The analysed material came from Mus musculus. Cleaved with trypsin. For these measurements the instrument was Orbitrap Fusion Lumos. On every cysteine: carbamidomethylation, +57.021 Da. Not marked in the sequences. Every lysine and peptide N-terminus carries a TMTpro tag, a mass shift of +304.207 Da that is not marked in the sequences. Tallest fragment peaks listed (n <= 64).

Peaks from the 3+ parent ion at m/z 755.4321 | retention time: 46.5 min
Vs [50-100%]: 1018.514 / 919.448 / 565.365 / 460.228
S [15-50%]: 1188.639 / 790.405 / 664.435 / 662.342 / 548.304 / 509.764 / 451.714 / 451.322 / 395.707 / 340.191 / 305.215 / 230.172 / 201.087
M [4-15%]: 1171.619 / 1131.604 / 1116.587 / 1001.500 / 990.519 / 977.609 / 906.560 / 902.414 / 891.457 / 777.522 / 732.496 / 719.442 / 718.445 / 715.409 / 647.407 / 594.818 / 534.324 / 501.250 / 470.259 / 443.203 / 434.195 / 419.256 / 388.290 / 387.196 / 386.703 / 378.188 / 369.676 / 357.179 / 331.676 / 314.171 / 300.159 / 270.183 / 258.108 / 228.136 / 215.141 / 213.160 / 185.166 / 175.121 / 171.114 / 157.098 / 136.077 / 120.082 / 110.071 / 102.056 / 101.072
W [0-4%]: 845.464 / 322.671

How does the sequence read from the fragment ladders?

Precursor neutral mass is 2263.274 Da (m/z 755.4321, charge state 3+).

From a start of water plus a proton (19.018), the y ions read from the C-terminal end:
y1 451.322: +432.304 = K(+304.21)
y2 565.365: +114.043 = N
y3 664.435: +99.070 = V
y4 777.522: +113.087 = L/I
y5 906.560: +129.038 = E
y6 977.609: +71.049 = A
MH+ - last y ion: 1286.67 = residues not identified by this step

Here is the b series, read from the N-terminus and starting from a proton (1.007):
b1 419.256: +418.249 = N with the terminal +304.21
b2 548.304: +129.048 = E
b3 662.342: +114.038 = N
b4 790.405: +128.063 = Q
b5 919.448: +129.043 = E
b6 1018.514: +99.066 = V
b7 1131.604: +113.090 = L/I
b8 1188.639: +57.035 = G

b 1188.639 plus y 977.609 differs from the neutral mass plus two protons by 99.04 = V

The matched peptide is NENQEVIGVAELVNK, calculated mass 2263.267 Da. These steps cannot tell L from I.

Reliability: 99%
Ion assignments:
- y1, 451.32
- y2, 565.37
- y3, 664.44
- y4, 777.52
- y5, 906.56
- y6, 977.61
- b1, 419.26
- b2, 548.30
- b3, 662.34
- b4, 790.41
- b5, 919.45
- b6, 1018.51
- b7, 1131.60
- b8, 1188.64
- y3-NH3, 647.41
- b5-NH3, 902.41
- b6-NH3, 1001.50
- a5, 891.46
- a6, 990.52
- int GV, 157.10
- int IG, 171.11
- int VI-CO, 185.17
- int AE, 201.09
- int VI, 213.16
- int GVA, 228.14
- int QE, 258.11
- int VIG, 270.18
- int VAE, 300.16
- int AEL, 314.17
- int QEV, 357.18
- immonium Q, 101.07
- immonium E, 102.06
- intact tag, 305.22